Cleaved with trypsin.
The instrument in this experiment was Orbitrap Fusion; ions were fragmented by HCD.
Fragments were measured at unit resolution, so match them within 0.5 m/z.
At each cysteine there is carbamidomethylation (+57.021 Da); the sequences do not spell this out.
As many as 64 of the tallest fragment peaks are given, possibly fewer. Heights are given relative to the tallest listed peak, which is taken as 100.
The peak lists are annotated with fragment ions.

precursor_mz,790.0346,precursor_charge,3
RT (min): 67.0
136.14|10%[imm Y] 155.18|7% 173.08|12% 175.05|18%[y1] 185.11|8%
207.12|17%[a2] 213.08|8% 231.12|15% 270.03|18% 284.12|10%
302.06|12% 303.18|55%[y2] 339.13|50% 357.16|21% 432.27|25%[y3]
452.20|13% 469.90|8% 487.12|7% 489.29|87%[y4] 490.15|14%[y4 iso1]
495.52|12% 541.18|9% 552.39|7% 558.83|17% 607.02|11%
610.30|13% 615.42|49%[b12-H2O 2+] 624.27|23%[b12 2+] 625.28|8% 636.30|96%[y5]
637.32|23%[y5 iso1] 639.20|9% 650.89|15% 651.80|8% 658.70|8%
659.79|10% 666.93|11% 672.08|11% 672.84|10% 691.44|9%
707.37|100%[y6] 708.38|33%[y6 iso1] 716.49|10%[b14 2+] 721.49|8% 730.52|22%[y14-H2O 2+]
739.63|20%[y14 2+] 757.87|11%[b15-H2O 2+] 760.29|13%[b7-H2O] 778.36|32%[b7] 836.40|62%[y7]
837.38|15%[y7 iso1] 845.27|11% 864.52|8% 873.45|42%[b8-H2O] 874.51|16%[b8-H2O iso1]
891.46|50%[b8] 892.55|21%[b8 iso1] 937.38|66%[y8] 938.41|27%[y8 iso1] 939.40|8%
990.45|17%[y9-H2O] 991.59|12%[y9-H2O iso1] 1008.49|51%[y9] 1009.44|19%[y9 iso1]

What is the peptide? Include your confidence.
AYMTSHSIPDGSIATEAFGEQR
Match confidence: confident, 99%